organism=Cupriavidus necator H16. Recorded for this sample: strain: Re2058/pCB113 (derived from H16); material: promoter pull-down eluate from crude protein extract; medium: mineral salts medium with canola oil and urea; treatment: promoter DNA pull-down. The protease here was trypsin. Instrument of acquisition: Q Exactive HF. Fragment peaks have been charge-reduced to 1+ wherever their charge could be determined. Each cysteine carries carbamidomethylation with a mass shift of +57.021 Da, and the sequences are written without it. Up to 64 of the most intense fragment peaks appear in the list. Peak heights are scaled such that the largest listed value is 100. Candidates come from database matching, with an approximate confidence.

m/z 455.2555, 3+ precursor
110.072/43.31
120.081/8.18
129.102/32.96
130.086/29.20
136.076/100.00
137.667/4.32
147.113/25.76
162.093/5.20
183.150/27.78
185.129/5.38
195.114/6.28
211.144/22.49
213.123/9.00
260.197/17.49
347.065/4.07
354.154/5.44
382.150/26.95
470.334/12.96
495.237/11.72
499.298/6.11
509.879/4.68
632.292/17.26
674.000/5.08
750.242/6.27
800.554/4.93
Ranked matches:
1. FN[Ammonia-loss]HIHYVPILK (0.70)
2. other (0.30)
Neutral mass: 1362.745 Da
Explained peaks:
110.072/43.31 [Imm-H]
120.081/8.18 [Imm-F]
129.102/32.96 [y1-H2O]
130.086/29.20 [y1-NH3]
136.076/100.00 [Imm-Y]
137.667/4.32 [unassigned]
147.113/25.76 [y1]
162.093/5.20 [unassigned]
183.150/27.78 [int PI-CO]
185.129/5.38 [unassigned]
195.114/6.28 [unassigned]
211.144/22.49 [int PI]
213.123/9.00 [unassigned]
260.197/17.49 [y2]
347.065/4.07 [unassigned]
354.154/5.44 [a3]
382.150/26.95 [b3]
470.334/12.96 [y4]
495.237/11.72 [b4]
499.298/6.11 [unassigned]
509.879/4.68 [unassigned]
632.292/17.26 [b5]
674.000/5.08 [unassigned]
750.242/6.27 [unassigned]
800.554/4.93 [unassigned]